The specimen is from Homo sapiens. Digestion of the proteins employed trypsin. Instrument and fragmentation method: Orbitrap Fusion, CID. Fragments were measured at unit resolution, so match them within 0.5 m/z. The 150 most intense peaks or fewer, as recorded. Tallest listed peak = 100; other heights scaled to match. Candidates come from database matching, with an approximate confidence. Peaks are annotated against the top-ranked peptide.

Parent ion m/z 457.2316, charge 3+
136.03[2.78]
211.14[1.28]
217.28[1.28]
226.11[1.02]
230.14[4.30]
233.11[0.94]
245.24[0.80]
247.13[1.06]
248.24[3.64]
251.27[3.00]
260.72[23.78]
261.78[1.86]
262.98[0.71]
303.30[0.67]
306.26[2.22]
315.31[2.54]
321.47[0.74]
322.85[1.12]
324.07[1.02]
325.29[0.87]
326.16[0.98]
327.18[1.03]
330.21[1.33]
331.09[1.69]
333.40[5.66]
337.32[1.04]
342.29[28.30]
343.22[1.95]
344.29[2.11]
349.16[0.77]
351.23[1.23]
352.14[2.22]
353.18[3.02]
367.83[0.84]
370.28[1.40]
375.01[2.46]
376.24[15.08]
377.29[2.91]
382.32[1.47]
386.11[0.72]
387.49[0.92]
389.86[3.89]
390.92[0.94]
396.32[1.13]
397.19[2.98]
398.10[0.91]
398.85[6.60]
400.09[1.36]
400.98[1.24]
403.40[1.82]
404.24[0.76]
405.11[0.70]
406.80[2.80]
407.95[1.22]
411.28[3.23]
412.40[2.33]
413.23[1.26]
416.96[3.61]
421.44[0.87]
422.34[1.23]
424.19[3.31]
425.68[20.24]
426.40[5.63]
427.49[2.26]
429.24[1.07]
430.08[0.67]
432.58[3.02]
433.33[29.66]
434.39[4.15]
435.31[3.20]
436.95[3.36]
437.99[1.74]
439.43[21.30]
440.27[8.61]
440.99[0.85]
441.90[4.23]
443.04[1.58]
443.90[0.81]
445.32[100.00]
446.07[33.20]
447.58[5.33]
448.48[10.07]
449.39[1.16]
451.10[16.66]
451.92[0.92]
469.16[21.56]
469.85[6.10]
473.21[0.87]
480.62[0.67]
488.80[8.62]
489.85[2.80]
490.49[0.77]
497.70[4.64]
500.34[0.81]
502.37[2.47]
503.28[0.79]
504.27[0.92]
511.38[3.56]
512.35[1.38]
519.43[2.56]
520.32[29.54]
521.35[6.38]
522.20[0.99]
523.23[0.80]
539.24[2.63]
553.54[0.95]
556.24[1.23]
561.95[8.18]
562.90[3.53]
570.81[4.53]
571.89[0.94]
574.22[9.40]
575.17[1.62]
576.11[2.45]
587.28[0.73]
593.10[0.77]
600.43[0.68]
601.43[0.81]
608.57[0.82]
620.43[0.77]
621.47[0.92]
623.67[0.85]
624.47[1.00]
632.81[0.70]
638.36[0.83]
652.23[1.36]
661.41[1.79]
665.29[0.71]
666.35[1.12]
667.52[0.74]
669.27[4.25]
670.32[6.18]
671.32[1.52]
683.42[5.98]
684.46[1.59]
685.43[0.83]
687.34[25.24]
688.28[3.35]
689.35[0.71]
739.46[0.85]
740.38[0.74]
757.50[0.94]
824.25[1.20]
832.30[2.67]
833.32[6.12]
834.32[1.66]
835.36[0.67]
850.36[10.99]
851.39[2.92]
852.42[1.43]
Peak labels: {"445.32": "b4", "433.33": "y2", "520.32": "y3", "342.29": "y4++", "687.34": "b6", "260.72": "y3++", "469.16": "b8++", "425.68": "b7++", "376.24": "y1", "850.36": "b7", "574.22": "b5", "488.80": "b9-H2O++", "561.95": "y8-H2O++", "398.85": "y5++", "521.35": "y3 iso1", "683.42": "y4", "497.70": "b9++", "570.81": "y8++", "230.14": "b2", "669.27": "b6-H2O", "434.39": "y2 iso1", "688.28": "b6 iso1", "851.39": "b7 iso1", "377.29": "y1 iso1", "136.03": "immonium Y", "502.37": "y3-H2O", "575.17": "b5 iso1", "684.46": "y4 iso1", "503.28": "y3-H2O iso1"}
Possible sequences:
1) DNTNEIYSGK(+229.16) [99%]
Formula: C55[13C]4H93N14[15N]O22 | Bonds covered: 7 of 9 | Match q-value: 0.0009 | Taxon: Homo sapiens